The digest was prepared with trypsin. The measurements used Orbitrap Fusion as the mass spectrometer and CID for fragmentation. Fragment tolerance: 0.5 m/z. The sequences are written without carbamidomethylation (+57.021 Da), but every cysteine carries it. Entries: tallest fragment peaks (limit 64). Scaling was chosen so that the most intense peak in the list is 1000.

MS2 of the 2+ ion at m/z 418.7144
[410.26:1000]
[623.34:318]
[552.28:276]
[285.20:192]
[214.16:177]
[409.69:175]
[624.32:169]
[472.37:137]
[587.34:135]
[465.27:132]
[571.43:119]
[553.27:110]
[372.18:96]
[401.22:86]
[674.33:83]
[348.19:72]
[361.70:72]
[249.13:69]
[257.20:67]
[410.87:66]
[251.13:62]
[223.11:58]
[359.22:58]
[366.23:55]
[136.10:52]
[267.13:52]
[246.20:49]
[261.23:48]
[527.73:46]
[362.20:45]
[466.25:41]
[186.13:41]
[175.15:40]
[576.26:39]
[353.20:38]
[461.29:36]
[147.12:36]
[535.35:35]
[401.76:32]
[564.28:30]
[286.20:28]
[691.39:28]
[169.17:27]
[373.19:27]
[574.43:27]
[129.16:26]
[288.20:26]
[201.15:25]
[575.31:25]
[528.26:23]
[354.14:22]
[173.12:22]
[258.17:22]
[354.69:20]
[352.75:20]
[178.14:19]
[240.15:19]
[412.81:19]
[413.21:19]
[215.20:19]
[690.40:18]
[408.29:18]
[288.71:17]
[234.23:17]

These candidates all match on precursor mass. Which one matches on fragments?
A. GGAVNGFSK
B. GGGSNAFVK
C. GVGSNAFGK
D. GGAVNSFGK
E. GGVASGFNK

Selected: E, GGVASGFNK. Matched fragment ions of the b and y series: 7 for A, 5 for B, 4 for C, 6 for D and 12 for E.

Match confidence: 0.99
What each peak is:
147.12 → y1
261.23 → y2
408.29 → y3
465.27 → y4
552.28 → y5
623.34 → y6
214.16 → b3
285.20 → b4
372.18 → b5
576.26 → b7
129.16 → y1-H2O
267.13 → b4-H2O
186.13 → a3
257.20 → a4
401.22 → a6
409.69 → prec-H2O++
373.19 → b5 isotope
466.25 → y4 isotope
553.27 → y5 isotope
624.32 → y6 isotope